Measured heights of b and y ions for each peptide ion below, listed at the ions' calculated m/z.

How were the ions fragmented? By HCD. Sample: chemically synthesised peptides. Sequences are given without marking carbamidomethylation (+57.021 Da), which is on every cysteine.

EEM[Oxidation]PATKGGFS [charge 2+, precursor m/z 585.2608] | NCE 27
106.05 4 y1
253.12 2 y2
259.09 5 b2
382.70 14 y8++
406.13 12 b3
456.22 22 y9++
495.26 8 y5
596.30 12 y6
667.34 5 y7
764.39 100 y8
911.43 5 y9
917.40 1 b9

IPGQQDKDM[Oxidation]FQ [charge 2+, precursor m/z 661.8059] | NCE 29
147.08 16 y1
211.14 7 b2
268.17 2 b3
294.14 13 y2
396.22 4 b4
441.18 2 y3
515.24 3 b9++
524.28 2 b5
528.23 1 y8++
588.77 8 b10++
605.26 100 y10++
639.31 6 b6
684.30 3 y5
767.40 2 b7
799.33 5 y6
882.43 3 b8
927.39 4 y7
1029.47 4 b9
1055.45 1 y8
1112.47 12 y9
1176.54 3 b10
1209.52 4 y10

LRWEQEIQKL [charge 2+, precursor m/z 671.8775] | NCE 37
132.10 2 y1
260.20 23 y2
270.19 7 b2
357.19 4 b5++
388.26 2 y3
421.71 3 b6++
585.31 17 b4
615.34 3 y9++
713.37 19 b5
842.42 100 b6
955.50 29 b7
1073.56 2 y8
1083.56 25 b8
1211.65 2 b9

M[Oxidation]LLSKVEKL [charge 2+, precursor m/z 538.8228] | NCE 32
132.10 9 y1
260.20 40 y2
261.13 60 b2
374.21 52 b3
389.24 18 y3
408.76 10 y7++
461.24 5 b4
473.28 10 b8++
488.31 18 y4
589.34 5 b5
616.40 15 y5
688.41 15 b6
703.43 92 y6
816.52 100 y7

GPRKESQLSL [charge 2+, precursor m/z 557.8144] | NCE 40
132.10 46 y1
155.08 7 b2
219.13 89 y2
284.66 11 b5++
311.18 37 b3
328.18 26 b6++
392.21 23 b7++
439.28 21 b4
448.75 16 b8++
492.27 13 b9++
568.32 51 b5
655.35 46 b6
783.41 100 b7
896.49 19 b8
983.53 4 b9

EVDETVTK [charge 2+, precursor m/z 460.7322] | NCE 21
147.11 23 y1
229.12 15 b2
248.16 37 y2
346.68 12 y6++
347.23 13 y3
396.21 3 y7++
448.28 100 y4
577.32 15 y5
692.35 88 y6
791.41 3 y7

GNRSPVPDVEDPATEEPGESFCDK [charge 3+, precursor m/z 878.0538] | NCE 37
147.11 6 y1
256.63 2 b5++
262.14 9 y2
285.12 2 y4++
306.17 1 b6++
328.17 12 b3
412.21 3 b8++
415.20 9 b4
422.17 34 y3
461.74 5 b9++
470.20 13 y8++
512.26 4 b5
569.24 19 y4
583.78 2 b11++
611.33 83 b6
632.30 1 b12++
656.27 32 y5
708.38 3 b7
733.81 2 y13++
785.31 8 y6
823.41 56 b8
842.33 20 y7
922.47 7 b9
939.39 100 y8
1051.52 16 b10
1068.43 9 y9
1166.54 67 b11
1197.47 7 y10
1298.52 7 y11
1334.63 3 b13
1369.56 3 y12
1466.61 6 y13
1564.72 1 b15
1693.77 1 b16

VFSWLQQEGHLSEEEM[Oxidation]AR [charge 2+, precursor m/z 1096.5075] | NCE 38
175.12 43 y1
246.16 28 y2
247.14 100 b2
334.18 92 b3
393.19 17 y3
520.26 15 b4
522.23 18 y4
633.34 7 b5
651.28 18 y5
716.31 25 y12++
780.32 8 y6
867.35 40 y7
889.46 7 b7
980.44 25 y8
1117.49 18 y9
1174.52 22 y10
1212.58 6 b10
1303.56 15 y11
1431.62 7 y12

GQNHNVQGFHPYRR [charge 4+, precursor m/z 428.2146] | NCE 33
175.12 32 y1
186.09 13 b2
243.47 1 y5+++
296.17 29 y4++
325.65 3 b6++
354.19 1 y8+++
364.70 16 y5++
438.24 7 y6++
466.75 100 y7++
470.91 8 y11+++
508.92 5 y12+++
530.78 46 y8++
551.23 14 b5
580.31 16 y9++
591.34 27 y4
637.33 29 y10++
650.30 7 b6
705.86 1 y11++

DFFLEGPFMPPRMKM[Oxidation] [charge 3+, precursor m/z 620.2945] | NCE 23
166.05 2 y1
263.10 44 b2
388.20 5 y6++
410.17 39 b3
453.72 1 y7++
523.26 13 b4
575.78 14 y9++
604.29 70 y10++
652.30 7 b5
668.81 95 y11++
709.32 2 b6
725.36 87 y12++
775.40 11 y6
798.89 100 y13++